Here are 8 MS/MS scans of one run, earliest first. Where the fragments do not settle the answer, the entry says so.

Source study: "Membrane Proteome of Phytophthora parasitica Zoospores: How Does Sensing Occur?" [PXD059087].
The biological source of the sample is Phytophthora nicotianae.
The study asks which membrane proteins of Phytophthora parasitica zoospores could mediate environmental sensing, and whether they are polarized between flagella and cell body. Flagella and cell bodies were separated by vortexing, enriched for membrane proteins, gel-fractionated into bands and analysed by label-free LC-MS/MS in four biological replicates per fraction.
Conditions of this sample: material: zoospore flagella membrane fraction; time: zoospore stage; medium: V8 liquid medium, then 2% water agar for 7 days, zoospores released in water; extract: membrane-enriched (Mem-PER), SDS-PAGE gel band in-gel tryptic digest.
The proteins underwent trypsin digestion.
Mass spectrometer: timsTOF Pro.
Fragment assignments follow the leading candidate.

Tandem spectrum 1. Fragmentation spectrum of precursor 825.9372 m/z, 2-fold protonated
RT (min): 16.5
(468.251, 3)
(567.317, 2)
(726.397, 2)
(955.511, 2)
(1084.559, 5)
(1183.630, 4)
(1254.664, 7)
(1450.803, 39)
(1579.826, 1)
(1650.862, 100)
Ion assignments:
468.251  b5+
567.317  b6+
955.511  y8+
1084.559  y9+
1183.630  y10+
1254.664  y11+
1450.803  y13+
1579.826  y14+
1650.862  p+
Top hit: AEPVAVEEPKVEEPK (probable, 90%)
PTMs: none
Error: +5.2 ppm

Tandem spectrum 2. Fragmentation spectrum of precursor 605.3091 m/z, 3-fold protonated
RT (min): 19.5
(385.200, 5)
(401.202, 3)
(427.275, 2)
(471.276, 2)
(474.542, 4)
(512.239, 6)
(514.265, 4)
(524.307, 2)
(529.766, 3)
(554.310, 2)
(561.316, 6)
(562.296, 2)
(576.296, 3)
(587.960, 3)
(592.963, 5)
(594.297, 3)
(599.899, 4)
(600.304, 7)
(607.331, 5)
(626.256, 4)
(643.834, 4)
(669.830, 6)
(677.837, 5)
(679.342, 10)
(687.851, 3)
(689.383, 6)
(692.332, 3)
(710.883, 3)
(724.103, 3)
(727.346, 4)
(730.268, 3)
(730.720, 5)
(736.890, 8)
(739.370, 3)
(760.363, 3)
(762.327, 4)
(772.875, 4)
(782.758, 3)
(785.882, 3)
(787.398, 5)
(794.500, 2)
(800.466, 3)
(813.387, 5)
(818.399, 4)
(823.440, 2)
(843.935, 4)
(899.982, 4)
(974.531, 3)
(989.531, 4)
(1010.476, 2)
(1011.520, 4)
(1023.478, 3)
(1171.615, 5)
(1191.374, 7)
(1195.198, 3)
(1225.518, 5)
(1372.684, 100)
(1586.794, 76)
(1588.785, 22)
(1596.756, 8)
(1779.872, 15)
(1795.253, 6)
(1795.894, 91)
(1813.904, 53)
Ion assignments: nothing assigned
Top hit: none found

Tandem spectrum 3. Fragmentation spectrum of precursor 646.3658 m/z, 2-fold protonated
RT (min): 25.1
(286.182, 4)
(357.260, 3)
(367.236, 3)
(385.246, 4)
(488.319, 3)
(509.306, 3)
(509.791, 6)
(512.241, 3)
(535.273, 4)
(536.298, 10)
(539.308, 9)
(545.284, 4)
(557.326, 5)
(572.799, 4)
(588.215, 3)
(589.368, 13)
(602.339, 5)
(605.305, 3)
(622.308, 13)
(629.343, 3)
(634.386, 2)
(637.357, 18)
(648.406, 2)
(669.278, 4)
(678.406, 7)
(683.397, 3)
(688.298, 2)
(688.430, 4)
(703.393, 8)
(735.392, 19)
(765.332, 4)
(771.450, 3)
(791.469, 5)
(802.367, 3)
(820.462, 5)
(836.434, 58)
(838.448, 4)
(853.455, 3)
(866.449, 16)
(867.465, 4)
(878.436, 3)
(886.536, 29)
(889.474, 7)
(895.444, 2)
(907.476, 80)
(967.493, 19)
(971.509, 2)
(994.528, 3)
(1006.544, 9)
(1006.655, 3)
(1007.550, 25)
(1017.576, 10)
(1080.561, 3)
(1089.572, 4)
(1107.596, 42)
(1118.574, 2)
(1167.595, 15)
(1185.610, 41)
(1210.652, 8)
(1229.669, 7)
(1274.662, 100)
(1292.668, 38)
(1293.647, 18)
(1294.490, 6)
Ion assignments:
367.236  b4-H2O+
385.246  b4+
535.273  y5+
557.326  b6+
622.308  y6+
637.357  p-H2O++
735.392  y7+
836.434  y8+
889.474  y9-H2O+
907.476  y9+
1006.544  y10+
1089.572  y11-H2O+
1107.596  y11+
Top hit: ALTVATLSVSSDK (secure, 99%)
PTMs: none
Error: +10.8 ppm

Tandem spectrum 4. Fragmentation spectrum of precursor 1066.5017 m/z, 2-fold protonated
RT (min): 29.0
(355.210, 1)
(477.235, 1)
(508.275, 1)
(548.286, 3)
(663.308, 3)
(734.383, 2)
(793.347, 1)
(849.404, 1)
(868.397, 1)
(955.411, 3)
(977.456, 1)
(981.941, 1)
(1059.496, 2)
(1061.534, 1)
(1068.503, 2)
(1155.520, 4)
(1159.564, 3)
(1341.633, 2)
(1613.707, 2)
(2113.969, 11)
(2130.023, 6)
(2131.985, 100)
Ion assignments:
477.235  y4+
548.286  y5+
663.308  y6+
734.383  b7+
849.404  b8+
955.411  y8+
977.456  b9+
1068.503  y9+
1155.520  y10+
1159.564  b11-H2O+
2131.985  p+
Top hit: VAALSEYDQSLYEDASTNR (probable, 90%)
PTMs: none
Error: +8.6 ppm

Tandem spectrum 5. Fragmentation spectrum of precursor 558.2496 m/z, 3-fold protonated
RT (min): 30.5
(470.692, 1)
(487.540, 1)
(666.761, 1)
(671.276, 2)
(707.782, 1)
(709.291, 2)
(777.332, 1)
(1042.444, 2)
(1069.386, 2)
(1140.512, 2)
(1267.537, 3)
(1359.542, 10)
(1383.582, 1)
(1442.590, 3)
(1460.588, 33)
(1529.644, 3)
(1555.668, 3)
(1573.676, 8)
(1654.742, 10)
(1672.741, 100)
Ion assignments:
671.276  y12-H2O++
1267.537  b11+
1359.542  y12+
1442.590  y13-H2O+
1460.588  y13+
1555.668  y14-H2O+
1573.676  y14+
1672.741  p+
Top hit: VLTPDNFDEVVDGSK plus a calcium ion in place of two protons (+37.947 Da), site not determined (uncertain, 40%); else another sequence or form (uncertain, 60%)

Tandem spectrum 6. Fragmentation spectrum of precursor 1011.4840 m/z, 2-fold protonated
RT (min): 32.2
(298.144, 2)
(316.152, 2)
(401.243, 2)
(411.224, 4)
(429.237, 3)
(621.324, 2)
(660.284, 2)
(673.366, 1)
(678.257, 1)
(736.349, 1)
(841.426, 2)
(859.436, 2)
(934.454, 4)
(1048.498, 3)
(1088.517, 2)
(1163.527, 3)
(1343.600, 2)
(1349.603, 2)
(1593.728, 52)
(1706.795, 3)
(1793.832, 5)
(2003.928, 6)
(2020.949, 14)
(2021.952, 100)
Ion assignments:
298.144  b3-H2O+
316.152  b3+
401.243  a4+
411.224  b4-H2O+
429.237  b4+
621.324  y6+
660.284  int(PFWDN)
673.366  b6+
736.349  y7+
841.426  b7-H2O+
859.436  b7+
934.454  y9+
1048.498  y10+
1088.517  b9+
1163.527  y11+
1349.603  y12+
1593.728  y14+
1706.795  y15+
1793.832  y16+
2021.952  p+
Top hit: VESIPFWDNPTDTSANTK (secure, 99%)
PTMs: none
Error: +7.7 ppm

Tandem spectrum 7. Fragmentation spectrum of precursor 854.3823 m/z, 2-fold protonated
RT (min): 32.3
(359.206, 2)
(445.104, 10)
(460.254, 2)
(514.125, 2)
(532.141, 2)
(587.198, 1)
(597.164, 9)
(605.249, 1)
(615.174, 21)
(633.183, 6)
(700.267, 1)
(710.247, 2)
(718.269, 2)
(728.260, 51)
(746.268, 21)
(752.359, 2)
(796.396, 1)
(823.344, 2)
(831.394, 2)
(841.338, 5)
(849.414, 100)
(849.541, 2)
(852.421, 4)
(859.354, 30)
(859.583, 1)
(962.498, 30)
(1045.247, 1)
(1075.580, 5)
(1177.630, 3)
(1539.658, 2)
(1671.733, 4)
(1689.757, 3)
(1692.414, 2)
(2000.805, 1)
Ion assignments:
359.206  y3+
445.104  b4+
460.254  y4+
514.125  b5-H2O+
532.141  b5+
615.174  b6-H2O+
633.183  b6+
718.269  a7+
728.260  b7-H2O+
746.268  b7+
752.359  y6+
831.394  y7-H2O+
841.338  b8-H2O+
849.414  y7+
859.354  b8+
962.498  y8+
1075.580  y9+
Top hit: C(+39.99)EDGSTIIPYETPSR (favoured, 70%); else another sequence or form (outside chance, 30%)

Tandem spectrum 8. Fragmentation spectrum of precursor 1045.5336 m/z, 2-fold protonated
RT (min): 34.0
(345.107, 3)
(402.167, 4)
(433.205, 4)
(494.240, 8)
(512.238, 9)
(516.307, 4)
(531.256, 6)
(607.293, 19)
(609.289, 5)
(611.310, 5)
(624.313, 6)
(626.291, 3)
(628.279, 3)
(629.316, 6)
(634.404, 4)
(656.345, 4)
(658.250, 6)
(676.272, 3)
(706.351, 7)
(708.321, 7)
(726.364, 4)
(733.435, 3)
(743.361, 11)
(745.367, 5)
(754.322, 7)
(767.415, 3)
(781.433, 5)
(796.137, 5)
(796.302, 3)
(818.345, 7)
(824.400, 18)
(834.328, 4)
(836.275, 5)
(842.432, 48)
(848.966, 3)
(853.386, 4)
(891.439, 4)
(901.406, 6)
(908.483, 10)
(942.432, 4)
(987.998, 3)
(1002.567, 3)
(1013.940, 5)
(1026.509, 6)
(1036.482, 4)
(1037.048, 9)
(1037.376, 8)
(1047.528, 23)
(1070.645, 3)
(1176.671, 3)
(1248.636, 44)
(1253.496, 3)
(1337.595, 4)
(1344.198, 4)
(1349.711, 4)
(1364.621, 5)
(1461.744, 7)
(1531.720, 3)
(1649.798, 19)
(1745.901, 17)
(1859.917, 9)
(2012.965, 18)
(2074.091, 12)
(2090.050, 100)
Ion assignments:
512.238  b5-H2O+
607.293  y5+
611.310  b6-H2O+
629.316  b6+
706.351  y6+
743.361  b7+
842.432  b8+
891.439  y8-NH3+
987.998  y19++
1026.509  b10+
1047.528  y10-NH3+
1248.636  y12+
1461.744  y14+
2090.050  p+
Top hit: DDLSVVNVPSGVTTVM(+15.99)LDGR (probable, 85%); else another sequence or form (outside chance, 15%)
PTMs: oxidation on M16
Error: +7.9 ppm